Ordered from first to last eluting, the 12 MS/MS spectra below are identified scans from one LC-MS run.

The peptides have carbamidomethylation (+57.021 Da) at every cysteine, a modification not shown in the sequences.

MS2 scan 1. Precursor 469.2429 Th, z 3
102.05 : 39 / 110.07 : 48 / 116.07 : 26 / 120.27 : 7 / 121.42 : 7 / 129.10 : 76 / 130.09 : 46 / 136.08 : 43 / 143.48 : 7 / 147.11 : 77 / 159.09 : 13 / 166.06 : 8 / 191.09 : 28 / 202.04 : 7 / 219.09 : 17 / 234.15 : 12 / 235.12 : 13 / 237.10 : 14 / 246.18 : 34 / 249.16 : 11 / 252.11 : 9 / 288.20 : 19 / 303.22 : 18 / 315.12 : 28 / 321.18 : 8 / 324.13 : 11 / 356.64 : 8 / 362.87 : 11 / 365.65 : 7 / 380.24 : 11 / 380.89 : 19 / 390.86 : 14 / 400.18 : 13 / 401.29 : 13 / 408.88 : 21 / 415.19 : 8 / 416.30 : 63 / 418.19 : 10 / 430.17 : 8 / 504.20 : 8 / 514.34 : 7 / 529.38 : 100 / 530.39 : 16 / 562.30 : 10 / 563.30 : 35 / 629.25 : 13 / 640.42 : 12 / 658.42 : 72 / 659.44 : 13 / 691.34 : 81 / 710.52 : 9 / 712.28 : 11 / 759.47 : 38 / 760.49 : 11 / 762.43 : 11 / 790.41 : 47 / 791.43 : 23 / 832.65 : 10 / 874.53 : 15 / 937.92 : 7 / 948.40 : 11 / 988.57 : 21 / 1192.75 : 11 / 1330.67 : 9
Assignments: 102.05 immonium E, 110.07 immonium H, 116.07 a1, 129.10 y1-H2O, 130.09 y1-NH3, 147.11 y1, 252.11 int. HN, 303.22 y2, 315.12 b5-H2O^2+, 324.13 b5^2+, 365.65 b6-H2O^2+, 380.24 y6^2+, 400.18 b3-H2O, 416.30 y3, 418.19 b3, 430.17 b7-H2O^2+, 529.38 y4, 563.30 y9^2+, 629.25 b5-H2O, 640.42 y5-H2O, 658.42 y5, 759.47 y6
Putative IDs:
  [Acetyl]-THHNDTELIRK	99%
Theoretical neutral mass: 1404.7110 Da
Taxon: Homo sapiens
Order not fixed by the main ion series: T1-H2, N4-D5

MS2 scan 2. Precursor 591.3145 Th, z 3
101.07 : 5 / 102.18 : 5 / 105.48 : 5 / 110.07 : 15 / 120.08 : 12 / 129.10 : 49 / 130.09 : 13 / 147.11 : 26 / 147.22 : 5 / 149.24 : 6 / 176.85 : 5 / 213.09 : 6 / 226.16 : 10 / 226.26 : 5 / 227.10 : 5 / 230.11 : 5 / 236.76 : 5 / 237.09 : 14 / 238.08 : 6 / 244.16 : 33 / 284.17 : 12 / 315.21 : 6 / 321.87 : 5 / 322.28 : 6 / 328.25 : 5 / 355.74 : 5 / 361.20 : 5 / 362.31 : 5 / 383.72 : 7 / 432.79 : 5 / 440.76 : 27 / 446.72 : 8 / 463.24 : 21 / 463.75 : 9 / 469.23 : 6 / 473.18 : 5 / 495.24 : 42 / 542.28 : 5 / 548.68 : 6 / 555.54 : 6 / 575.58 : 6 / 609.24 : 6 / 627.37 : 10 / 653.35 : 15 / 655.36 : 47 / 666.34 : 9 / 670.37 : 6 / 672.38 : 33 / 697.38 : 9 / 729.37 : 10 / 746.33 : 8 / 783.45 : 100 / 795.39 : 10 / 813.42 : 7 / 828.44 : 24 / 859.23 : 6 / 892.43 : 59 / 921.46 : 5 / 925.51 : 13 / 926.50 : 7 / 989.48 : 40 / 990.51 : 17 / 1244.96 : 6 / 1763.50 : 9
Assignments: 101.07 immonium Q, 120.08 immonium F, 129.10 y1-H2O, 130.09 y1-NH3, 147.11 y1, 226.16 y2-H2O, 227.10 int. PE, 244.16 y2, 383.72 b7-NH3^2+, 440.76 b8^2+, 446.72 y8^2+, 463.24 y9-CH4SO^2+, 495.24 y9^2+, 655.36 b6, 729.37 b13^2+, 783.45 b7, 813.42 b15^2+, 892.43 y8, 989.48 y9
Putative IDs:
  LAREGQKPPEGFM[Oxidation]APK	90%
Theoretical neutral mass: 1770.9087 Da
Taxon: Homo sapiens
Order not fixed by the main ion series: L1-Q6, P9-M13

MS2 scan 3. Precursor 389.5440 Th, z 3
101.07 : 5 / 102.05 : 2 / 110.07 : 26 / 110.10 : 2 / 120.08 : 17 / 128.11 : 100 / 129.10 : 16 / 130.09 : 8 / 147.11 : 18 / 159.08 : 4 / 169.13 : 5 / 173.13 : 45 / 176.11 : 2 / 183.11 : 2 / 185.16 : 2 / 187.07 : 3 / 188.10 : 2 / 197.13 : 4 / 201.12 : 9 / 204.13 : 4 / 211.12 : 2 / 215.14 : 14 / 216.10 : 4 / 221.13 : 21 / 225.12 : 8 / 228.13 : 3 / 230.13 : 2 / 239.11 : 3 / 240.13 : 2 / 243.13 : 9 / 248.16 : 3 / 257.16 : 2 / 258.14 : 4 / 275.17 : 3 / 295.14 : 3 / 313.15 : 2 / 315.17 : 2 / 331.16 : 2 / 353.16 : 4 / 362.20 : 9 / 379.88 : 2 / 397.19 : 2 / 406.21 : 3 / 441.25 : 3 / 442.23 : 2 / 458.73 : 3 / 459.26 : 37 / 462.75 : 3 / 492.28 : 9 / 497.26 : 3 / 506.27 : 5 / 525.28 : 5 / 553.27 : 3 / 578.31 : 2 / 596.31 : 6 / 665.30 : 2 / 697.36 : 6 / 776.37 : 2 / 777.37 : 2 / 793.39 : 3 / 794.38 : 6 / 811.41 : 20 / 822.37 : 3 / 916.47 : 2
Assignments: 101.07 immonium Q, 110.07 immonium H, 128.11 a1, 129.10 y1-H2O, 130.09 y1-NH3, 147.11 y1, 173.13 int. SI-CO, 183.11 int. SI-H2O, 188.10 int. NT-CO, 201.12 int. SI, 211.12 int. TH-CO, 215.14 a2, 216.10 int. NT, 221.13 y4-H2O^2+, 225.12 b2-H2O, 228.13 int. IN, 230.13 y4^2+, 239.11 int. TH, 243.13 b2, 257.16 y2-H2O, 258.14 y2-NH3, 275.17 y2, 295.14 int. PSQ-H2O, 313.15 int. PSQ, 315.17 int. SIN, 353.16 int. NTH, 362.20 y3, 406.21 y7^2+, 441.25 y4-H2O, 442.23 y4-NH3, 459.26 y4, 462.75 y8^2+, 497.26 y9-H2O^2+, 506.27 y9^2+, 578.31 y5-H2O, 596.31 y5, 697.36 y6, 793.39 y7-H2O, 794.38 y7-NH3, 811.41 y7
Putative IDs:
  [Acetyl]-LSINTHPSQK	99%
Theoretical neutral mass: 1165.6091 Da
Taxon: Homo sapiens
Order not fixed by the main ion series: none

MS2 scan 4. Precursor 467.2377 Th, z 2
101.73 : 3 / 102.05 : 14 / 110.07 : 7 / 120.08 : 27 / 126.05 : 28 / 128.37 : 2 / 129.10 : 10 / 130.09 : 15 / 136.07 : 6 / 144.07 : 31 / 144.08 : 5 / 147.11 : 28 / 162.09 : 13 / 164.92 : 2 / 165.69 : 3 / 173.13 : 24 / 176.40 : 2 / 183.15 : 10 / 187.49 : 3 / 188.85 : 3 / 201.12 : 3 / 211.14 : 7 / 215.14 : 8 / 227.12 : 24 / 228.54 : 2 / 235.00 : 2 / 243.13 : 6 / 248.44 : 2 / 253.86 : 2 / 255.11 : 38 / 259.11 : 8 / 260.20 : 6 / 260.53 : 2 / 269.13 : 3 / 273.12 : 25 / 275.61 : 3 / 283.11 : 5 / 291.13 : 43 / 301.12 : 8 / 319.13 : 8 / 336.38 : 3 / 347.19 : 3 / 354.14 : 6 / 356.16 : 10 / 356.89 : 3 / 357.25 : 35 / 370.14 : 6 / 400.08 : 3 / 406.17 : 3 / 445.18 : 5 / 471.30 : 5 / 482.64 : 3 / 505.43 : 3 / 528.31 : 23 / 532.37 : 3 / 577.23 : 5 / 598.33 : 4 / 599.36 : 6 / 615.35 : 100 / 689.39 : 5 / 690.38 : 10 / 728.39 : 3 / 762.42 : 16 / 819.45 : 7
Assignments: 102.05 immonium E, 120.08 immonium F, 129.10 y1-H2O, 130.09 y1-NH3, 144.07 a1, 147.11 y1, 183.15 int. PI-CO, 211.14 int. PI, 259.11 int. SGN, 260.20 y2, 269.13 int. GNP, 291.13 a2, 301.12 b2-H2O, 319.13 b2, 356.16 int. SGNP, 357.25 y3, 406.17 b3, 445.18 b4-H2O, 471.30 y4, 528.31 y5, 577.23 b5, 598.33 y6-NH3, 615.35 y6, 762.42 y7
Putative IDs:
  [Acetyl]-EFSGNPIK	99%
Theoretical neutral mass: 932.4603 Da
Taxon: Homo sapiens
Order not fixed by the main ion series: none

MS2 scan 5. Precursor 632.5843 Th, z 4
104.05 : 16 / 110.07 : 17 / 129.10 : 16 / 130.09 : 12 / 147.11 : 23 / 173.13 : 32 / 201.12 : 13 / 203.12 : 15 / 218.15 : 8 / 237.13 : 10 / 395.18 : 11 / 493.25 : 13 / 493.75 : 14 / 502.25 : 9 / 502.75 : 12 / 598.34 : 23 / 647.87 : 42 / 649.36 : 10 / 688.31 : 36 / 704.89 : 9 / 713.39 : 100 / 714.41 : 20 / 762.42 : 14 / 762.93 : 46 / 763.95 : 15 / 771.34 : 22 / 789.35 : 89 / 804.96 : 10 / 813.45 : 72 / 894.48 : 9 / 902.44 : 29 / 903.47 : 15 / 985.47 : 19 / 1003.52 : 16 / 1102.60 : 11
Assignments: 104.05 immonium M, 110.07 immonium H, 129.10 y1-H2O, 130.09 y1-NH3, 147.11 y1, 173.13 int. TV-CO, 201.12 int. TV, 395.18 b7^2+, 493.25 b9-H2O^2+, 493.75 b9-H2O^2+ iso1, 502.25 b9^2+, 598.34 y10^2+, 647.87 y11^2+, 688.31 b6, 713.39 y12^2+, 762.93 y13^2+, 771.34 b7-H2O, 789.35 b7, 813.45 y14^2+, 902.44 b8, 985.47 b18^2+
Putative IDs:
  MRPSTDTITVMVENSHGLRVRK	90%
Theoretical neutral mass: 2526.3159 Da
Order not fixed by the main ion series: M1-D6, E13-L18, R19-R21

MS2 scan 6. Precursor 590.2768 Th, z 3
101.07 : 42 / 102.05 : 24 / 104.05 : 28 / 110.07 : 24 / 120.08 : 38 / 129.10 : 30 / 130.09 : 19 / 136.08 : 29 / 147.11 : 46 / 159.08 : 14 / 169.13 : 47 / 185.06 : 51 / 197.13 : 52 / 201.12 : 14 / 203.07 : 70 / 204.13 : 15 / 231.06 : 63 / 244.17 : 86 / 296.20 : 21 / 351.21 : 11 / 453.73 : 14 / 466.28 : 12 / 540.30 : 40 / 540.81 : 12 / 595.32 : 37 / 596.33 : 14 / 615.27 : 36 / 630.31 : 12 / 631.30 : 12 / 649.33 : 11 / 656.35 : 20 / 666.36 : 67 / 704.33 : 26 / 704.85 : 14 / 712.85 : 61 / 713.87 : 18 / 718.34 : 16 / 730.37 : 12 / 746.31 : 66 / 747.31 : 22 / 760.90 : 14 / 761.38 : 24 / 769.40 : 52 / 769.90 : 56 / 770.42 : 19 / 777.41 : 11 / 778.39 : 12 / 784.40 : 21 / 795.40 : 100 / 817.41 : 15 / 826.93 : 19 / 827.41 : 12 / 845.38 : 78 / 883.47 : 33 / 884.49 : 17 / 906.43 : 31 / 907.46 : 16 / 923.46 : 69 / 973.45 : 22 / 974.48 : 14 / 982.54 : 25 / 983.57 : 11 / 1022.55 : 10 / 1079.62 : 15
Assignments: 101.07 immonium Q, 102.05 immonium E, 104.05 immonium M, 129.10 y1-H2O, 130.09 y1-NH3, 136.08 immonium Y, 147.11 y1, 203.07 a2, 231.06 b2, 466.28 y3, 595.32 y4, 649.33 y5-NH3, 666.36 y5, 704.33 y11-NH3^2+, 712.85 y11^2+, 746.31 b6, 769.40 y12^2+, 769.90 y12^2+ iso1, 795.40 y6, 845.38 b7, 906.43 y7-NH3, 923.46 y7, 973.45 b8
Putative IDs:
  DDIDRMVQEAERYK picked at isotope +1	90%
Theoretical neutral mass: 1766.8257 Da
Taxon: Homo sapiens
Order not fixed by the main ion series: D4-M6, R12-Y13

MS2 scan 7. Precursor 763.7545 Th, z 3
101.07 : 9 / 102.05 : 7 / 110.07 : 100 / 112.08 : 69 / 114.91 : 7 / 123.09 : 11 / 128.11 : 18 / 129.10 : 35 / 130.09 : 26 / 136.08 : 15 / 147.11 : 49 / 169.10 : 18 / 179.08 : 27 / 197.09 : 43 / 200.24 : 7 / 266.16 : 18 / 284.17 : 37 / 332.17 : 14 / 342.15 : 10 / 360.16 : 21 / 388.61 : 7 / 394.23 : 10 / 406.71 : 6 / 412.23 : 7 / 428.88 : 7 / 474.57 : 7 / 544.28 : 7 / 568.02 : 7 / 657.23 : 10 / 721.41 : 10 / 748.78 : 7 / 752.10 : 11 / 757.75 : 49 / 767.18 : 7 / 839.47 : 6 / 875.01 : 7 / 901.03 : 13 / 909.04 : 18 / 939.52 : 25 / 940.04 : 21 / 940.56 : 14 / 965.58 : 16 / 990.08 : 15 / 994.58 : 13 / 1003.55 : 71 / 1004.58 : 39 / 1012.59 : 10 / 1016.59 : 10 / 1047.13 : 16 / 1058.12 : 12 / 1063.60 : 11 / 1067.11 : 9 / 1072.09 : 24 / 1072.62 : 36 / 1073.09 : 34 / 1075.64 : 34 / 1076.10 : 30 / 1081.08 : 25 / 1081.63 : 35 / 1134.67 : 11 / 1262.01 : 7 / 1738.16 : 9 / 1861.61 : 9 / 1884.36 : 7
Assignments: 101.07 immonium Q, 102.05 immonium E, 110.07 immonium H, 112.08 a1, 129.10 y1-H2O, 130.09 y1-NH3, 136.08 immonium Y, 147.11 y1, 169.10 a2, 179.08 b2-H2O, 197.09 b2, 266.16 y2-H2O, 284.17 y2, 332.17 a3, 342.15 b3-H2O, 360.16 b3, 412.23 y3, 544.28 b5, 757.75 p-H2O^3+, 875.01 b15^2+, 939.52 b16^2+, 1003.55 b17^2+, 1072.09 b18^2+
Putative IDs:
  [Acetyl]-PGYLANDRLLPQRVLEQHK	90%
Theoretical neutral mass: 2288.2389 Da
Taxon: Homo sapiens
Order not fixed by the main ion series: P1-G2, L4-A5, N6-L15

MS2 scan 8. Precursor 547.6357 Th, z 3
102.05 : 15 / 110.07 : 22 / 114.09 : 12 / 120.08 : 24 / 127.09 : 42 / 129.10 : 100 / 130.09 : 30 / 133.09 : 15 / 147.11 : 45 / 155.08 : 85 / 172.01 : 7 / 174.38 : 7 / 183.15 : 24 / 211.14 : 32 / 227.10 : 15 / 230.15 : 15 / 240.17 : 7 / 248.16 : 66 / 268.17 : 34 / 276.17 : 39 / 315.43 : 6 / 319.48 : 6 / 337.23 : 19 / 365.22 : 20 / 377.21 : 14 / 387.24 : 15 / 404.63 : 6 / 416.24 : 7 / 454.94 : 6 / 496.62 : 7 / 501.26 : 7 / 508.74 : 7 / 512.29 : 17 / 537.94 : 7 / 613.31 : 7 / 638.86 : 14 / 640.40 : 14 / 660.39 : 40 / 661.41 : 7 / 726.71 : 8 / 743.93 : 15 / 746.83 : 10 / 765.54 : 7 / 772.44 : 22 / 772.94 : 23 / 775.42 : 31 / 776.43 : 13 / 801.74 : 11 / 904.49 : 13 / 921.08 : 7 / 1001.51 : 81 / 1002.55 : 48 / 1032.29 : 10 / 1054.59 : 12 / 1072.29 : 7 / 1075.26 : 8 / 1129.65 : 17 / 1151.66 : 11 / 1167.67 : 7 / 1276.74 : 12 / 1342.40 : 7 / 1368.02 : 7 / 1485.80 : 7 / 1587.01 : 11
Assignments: 102.05 immonium E, 120.08 immonium F, 127.09 a2, 129.10 y1-H2O, 130.09 y1-NH3, 147.11 y1, 155.08 b2, 183.15 int. PL-CO, 211.14 int. PL, 227.10 int. PE, 230.15 y2-H2O, 248.16 y2, 268.17 int. GPL, 276.17 int. FK, 365.22 b4, 377.21 y3, 501.26 y9^2+, 660.39 y6, 775.42 y7, 1001.51 y9
Putative IDs:
  PGPLFKPEN[Deamidated]GLLETK	99%
Theoretical neutral mass: 1639.8821 Da
Taxon: Homo sapiens
Order not fixed by the main ion series: P1-G2, P3-L4, F5-K6, P7-E8, G10-L12

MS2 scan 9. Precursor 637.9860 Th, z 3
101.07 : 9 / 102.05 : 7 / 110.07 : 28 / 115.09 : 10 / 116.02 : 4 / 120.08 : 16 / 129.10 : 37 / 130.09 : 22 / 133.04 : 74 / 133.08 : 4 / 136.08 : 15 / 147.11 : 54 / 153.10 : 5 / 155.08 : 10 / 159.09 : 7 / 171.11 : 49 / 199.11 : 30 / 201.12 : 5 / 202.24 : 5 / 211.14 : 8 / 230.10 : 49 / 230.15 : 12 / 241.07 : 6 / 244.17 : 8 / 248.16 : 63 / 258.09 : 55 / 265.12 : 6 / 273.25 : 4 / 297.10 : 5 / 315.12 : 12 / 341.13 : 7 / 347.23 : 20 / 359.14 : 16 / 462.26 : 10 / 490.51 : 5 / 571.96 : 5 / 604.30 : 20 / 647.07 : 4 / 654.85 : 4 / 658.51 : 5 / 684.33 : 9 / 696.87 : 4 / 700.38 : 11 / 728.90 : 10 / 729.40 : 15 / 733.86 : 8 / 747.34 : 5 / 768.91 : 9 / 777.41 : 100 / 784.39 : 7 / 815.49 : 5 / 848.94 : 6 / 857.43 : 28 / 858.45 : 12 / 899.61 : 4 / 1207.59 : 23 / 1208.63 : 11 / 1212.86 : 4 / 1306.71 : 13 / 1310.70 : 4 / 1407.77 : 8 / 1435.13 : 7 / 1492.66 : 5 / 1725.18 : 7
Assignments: 120.08 immonium F, 129.10 y1-H2O, 130.09 y1-NH3, 133.04 immonium C(cam), 136.08 immonium Y, 147.11 y1, 155.08 int. PG, 171.11 a2, 199.11 b2, 201.12 int. VT, 230.10 int. PC-CO, 230.15 y2-H2O, 248.16 y2, 258.09 int. PC, 341.13 b3-H2O, 347.23 y3, 359.14 b3, 462.26 y4, 571.96 y14^3+, 777.41 y13^2+, 857.43 y14^2+
Putative IDs:
  TPCPGPFLRYNFDVTK	90%
Theoretical neutral mass: 1910.9349 Da
Taxon: Homo sapiens
Order not fixed by the main ion series: T1-P2, P4-F12

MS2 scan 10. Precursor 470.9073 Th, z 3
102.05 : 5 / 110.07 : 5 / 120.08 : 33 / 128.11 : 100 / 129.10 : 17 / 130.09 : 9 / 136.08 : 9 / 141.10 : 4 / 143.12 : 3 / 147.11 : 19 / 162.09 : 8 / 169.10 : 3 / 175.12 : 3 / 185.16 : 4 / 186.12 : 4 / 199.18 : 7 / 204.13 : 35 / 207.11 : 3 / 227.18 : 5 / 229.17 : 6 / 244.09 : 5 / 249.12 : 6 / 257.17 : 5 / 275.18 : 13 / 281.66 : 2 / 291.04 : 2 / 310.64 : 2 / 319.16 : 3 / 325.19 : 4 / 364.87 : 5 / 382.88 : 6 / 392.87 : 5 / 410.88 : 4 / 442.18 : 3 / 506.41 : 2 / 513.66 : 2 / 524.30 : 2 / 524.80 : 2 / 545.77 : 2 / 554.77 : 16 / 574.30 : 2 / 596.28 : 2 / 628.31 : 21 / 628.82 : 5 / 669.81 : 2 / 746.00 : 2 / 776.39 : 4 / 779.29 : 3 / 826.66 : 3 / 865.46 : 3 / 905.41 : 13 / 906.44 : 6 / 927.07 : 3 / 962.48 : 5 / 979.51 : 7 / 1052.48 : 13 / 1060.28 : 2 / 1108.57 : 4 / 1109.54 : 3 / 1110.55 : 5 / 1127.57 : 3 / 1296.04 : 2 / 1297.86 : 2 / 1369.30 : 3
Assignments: 102.05 immonium E, 120.08 immonium F, 128.11 a1, 129.10 y1-H2O, 130.09 y1-NH3, 136.08 immonium Y, 147.11 y1, 186.12 y2-H2O, 204.13 y2, 244.09 int. EN, 275.18 a2, 319.16 y3, 545.77 y9-H2O^2+, 554.77 y9^2+, 596.28 y5, 628.31 y10^2+, 865.46 y7, 962.48 y8-NH3
Putative IDs:
  [Acetyl]-LFENLRNYDGK	99%
Theoretical neutral mass: 1409.6939 Da
Taxon: Homo sapiens
Order not fixed by the main ion series: E3-N4, L5-R6, N7-Y8

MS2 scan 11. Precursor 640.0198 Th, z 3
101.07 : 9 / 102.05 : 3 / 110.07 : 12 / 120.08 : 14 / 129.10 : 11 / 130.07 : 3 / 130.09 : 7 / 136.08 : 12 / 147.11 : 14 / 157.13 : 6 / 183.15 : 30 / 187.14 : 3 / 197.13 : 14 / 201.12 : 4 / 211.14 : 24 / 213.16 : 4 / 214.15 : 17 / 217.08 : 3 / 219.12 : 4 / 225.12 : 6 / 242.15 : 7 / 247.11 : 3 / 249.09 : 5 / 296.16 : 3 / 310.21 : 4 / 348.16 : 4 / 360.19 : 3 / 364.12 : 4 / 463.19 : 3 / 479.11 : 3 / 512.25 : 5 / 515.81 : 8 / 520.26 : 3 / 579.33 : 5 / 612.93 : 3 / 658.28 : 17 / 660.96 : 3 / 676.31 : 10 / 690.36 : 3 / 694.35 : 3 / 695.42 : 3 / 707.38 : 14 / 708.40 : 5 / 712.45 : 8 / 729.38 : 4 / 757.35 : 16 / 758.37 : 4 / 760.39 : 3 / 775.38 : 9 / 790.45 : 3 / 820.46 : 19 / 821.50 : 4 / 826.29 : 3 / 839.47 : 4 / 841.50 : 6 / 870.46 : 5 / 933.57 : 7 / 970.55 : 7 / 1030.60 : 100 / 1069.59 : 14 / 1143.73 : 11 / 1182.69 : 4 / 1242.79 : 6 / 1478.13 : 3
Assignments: 101.07 a1, 102.05 immonium E, 120.08 immonium F, 129.10 y1-H2O, 130.09 y1-NH3, 147.11 y1, 183.15 int. LP-CO, 211.14 int. LP, 213.16 int. VL, 214.15 a2, 217.08 int. DT, 219.12 int. M[Oxidation]V-CO, 225.12 b2-NH3, 242.15 b2, 247.11 int. M[Oxidation]V, 249.09 int. TM[Oxidation], 296.16 b3-NH3, 310.21 int. VLP, 348.16 int. TM[Oxidation]V, 360.19 int. M[Oxidation]VL, 364.12 int. DTM[Oxidation], 512.25 b5-NH3, 515.81 y8^2+, 579.33 y4, 658.28 b6-H2O, 690.36 y5-NH3, 707.38 y5, 757.35 b7-H2O, 820.46 y6, 1030.60 y8
Putative IDs:
  QLADTM[Oxidation]VLPIIQFREK	90%
Theoretical neutral mass: 1917.0394 Da
Taxon: Homo sapiens
Order not fixed by the main ion series: Q1-L2, A3-L8, P9-I10, F13-E15

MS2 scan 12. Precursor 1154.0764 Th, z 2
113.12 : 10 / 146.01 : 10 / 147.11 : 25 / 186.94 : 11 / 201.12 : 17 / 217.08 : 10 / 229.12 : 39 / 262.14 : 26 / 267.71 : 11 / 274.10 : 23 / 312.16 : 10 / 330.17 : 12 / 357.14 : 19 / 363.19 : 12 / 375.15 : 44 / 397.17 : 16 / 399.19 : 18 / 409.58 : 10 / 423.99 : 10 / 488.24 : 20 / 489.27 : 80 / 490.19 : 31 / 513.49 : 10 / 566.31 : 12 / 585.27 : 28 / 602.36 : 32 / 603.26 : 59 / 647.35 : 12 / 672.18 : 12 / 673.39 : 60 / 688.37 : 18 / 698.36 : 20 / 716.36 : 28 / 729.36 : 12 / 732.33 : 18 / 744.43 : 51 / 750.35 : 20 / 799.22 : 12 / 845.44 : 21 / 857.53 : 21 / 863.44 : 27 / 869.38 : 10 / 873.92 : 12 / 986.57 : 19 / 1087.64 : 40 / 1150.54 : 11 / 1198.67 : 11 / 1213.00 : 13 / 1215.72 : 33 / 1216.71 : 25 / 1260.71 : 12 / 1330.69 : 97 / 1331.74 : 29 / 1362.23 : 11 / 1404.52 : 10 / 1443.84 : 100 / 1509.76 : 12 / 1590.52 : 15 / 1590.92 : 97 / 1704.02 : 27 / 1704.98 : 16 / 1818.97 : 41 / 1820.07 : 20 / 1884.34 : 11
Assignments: 147.11 y1, 201.12 a2, 229.12 b2, 262.14 y2, 274.10 int. SAD, 312.16 b3-H2O, 330.17 b3, 375.15 int. DTSA, 399.19 b4-H2O, 488.24 b5, 489.27 y4, 603.26 b6, 673.39 y6, 744.43 y7, 1330.69 y12, 1818.97 y16
Putative IDs:
  LDTSADLFLDQTELAAINLDK picked at isotope +1	90%
Theoretical neutral mass: 2305.1689 Da
Taxon: Homo sapiens
Order not fixed by the main ion series: L1-D2, S4-A5, L7-L9, D10-L14, A16-I17, N18-L19

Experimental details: Origin (species): Homo sapiens. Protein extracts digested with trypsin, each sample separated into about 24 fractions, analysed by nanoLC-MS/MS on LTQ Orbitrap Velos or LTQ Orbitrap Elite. For digestion, trypsin was used. Fragmentation method: HCD.